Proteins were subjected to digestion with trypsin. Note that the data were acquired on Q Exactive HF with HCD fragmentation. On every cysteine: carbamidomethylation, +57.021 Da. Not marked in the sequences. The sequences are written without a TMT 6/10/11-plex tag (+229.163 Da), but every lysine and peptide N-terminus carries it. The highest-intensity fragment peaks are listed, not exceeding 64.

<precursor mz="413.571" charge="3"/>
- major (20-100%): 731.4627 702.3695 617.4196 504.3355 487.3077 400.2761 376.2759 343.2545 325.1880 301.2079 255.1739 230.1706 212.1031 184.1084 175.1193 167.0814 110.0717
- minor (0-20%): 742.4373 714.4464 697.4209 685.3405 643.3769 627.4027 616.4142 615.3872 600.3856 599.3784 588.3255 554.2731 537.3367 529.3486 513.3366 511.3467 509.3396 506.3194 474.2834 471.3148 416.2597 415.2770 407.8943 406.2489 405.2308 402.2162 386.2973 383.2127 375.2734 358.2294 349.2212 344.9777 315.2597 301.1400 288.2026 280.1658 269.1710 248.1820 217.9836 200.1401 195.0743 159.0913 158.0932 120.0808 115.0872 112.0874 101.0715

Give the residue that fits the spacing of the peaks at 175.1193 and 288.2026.
The distance between the peaks is 113.0833, which fits the residue mass of leucine or isoleucine (L/I), 113.0841.

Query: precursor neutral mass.
It comes to 1237.691 Da, via (m/z − 1.00728) × 3.

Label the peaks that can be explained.
mz,ion
175.12,y1
288.20,y2
474.28,y3
588.33,y4
702.37,y5
343.25,b1
400.28,b2
537.34,b3
269.17,b3^2
383.21,b5^2
158.09,y1-NH3
685.34,y5-NH3
315.26,a1
509.34,a3
407.89,precursor-NH3^3
110.07,imm(H)
112.09,imm(R-NH3)
159.09,imm(W)
230.17,whole tag

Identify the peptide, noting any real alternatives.
LGHNNWLR
Match confidence: confident, 99%

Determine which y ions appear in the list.
y1, y2, y3, y4 and y5.

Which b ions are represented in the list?
b1, b2, b3 and b5.

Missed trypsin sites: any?
None.

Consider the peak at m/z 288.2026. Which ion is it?
It is y2 at m/z 288.2026: the last 2 residues (LR), charge 1+.